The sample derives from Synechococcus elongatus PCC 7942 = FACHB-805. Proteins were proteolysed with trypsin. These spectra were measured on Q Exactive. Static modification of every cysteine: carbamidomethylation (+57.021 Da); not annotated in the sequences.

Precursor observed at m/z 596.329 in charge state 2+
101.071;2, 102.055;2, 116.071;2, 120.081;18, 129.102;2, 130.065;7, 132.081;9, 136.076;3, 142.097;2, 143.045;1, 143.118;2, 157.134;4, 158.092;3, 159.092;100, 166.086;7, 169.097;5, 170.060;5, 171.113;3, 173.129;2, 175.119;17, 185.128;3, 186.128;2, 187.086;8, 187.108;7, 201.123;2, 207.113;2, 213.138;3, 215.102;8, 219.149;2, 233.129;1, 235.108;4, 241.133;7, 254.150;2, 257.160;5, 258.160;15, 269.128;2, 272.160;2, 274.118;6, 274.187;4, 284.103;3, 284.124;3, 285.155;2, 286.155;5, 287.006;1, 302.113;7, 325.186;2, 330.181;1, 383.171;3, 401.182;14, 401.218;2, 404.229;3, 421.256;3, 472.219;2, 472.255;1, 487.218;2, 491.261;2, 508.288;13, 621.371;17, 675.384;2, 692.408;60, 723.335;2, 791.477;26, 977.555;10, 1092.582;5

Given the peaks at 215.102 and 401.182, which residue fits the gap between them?
The two peaks differ by 186.080; this matches tryptophan (W), residue mass 186.079.

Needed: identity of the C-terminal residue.
Arginine, written R.

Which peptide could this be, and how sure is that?
VDWVALSFVR
Confidence: very high
Competing matches: none found

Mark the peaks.
120.081 -> imm(F), 143.118 -> int. VA-28, 157.134 -> int. AL-28, 158.092 -> y1-17, 159.092 -> imm(W), 171.113 -> int. VA, 173.129 -> int. LS-28, 175.119 -> y1, 185.128 -> int. AL, 187.108 -> a2, 201.123 -> int. LS, 207.113 -> int. SF-28, 215.102 -> b2, 235.108 -> int. SF, 254.150 -> int. ALS-18, 257.160 -> y2-17, 258.160 -> int. WV-28, 272.160 -> int. ALS, 274.118 -> int. DW-28, 274.187 -> y2, 286.155 -> int. WV, 302.113 -> int. DW, 383.171 -> b3-18, 401.182 -> b3, 404.229 -> y3-17, 421.256 -> y3, 472.219 -> int. DWVA, 491.261 -> y4-17, 508.288 -> y4, 621.371 -> y5, 675.384 -> y6-17, 692.408 -> y6, 791.477 -> y7, 977.555 -> y8, 1092.582 -> y9

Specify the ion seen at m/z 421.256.
At m/z 421.256 the ion is y3, which denotes the last 3 residues (FVR), charge 1+.

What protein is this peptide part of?
Pyruvate kinase (Synpcc7942_0098, Q31S39), residues 192 to 201.

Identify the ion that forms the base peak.
The peak at m/z 159.092 is the ion imm(W), which here means the immonium ion of tryptophan.

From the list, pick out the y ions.
y1, y2, y3, y4, y5, y6, y7, y8 and y9.